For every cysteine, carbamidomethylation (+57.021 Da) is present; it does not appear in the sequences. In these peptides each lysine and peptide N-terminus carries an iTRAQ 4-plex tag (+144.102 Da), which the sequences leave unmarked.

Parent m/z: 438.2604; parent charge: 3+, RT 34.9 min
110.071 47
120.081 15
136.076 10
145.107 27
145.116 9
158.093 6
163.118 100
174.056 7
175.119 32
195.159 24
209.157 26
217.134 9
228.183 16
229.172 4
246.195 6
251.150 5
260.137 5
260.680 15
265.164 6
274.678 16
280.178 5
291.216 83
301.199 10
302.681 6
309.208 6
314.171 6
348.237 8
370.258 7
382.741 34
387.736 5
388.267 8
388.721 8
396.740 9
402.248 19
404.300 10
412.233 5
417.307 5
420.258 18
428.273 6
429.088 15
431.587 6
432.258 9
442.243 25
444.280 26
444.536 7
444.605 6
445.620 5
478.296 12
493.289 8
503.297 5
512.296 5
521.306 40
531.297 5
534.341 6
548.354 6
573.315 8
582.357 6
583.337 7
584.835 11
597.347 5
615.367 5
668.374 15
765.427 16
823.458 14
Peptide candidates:
1) KMPFTEK (99%)
Mods: only the fixed ones
Calculated monoisotopic mass: 1311.7586 Da
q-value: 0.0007
Protein's organism: Homo sapiens
Precursor neutral mass: 1311.759 Da
Ion assignments: imm. F (120.081) | tag ion (145.107) | b(1)++ (209.157) | b(2)++ (274.678) | y(1) (291.216) | b(4)-H2O++ (387.736) | b(4)++ (396.740) | y(2)-H2O (402.248) | b(1) (417.307) | y(2) (420.258) | prec-H2O+++ (432.258) | y(3)-H2O (503.297) | y(3) (521.306) | y(4) (668.374) | y(5) (765.427)

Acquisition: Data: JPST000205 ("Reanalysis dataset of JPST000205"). Sampled organism(s): Homo sapiens. Sample details: strain: HCT116; material: cells; health: colorectal cancer; itraq mix: metastatic clone (116, 117) vs non-metastatic parent clone (114, 115). Proteins were proteolysed with trypsin. Source instrument: LTQ Orbitrap Velos.